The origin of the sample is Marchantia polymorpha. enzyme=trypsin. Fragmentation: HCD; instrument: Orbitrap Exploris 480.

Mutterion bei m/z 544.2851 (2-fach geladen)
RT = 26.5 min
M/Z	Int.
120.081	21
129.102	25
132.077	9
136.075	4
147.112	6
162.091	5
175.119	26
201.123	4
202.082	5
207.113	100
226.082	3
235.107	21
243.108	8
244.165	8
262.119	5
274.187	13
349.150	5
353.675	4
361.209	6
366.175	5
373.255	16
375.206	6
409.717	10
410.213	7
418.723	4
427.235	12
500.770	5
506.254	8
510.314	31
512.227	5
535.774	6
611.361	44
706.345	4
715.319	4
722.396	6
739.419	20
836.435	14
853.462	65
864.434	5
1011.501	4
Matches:
* SFNQTHVVR (almost certain)
Mods: none | Explained intensity: 77% | Bonds covered: 8 of 8 | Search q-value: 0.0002 | Protein: Remorin C-terminal domain-containing protein (AXG93_4332s1040, A0A176W2E2) | Position in protein: 379-387 | Organism: Marchantia polymorpha | Neutral mass: 1086.556 Da
Fragment ions: 175.119 y1, 274.187 y2, 373.255 y3, 510.314 y4, 611.361 y5, 739.419 y6, 853.462 y7, 427.235 y7^2, 500.770 y8^2, 235.107 b2, 349.150 b3, 715.319 b6, 722.396 y6-NH3, 361.209 y6-H2O^2, 836.435 y7-NH3, 418.723 y7-NH3^2, 207.113 a2, 535.774 prec-NH3^2, 243.108 internal NQ, 262.119 internal FN, 120.081 imm. F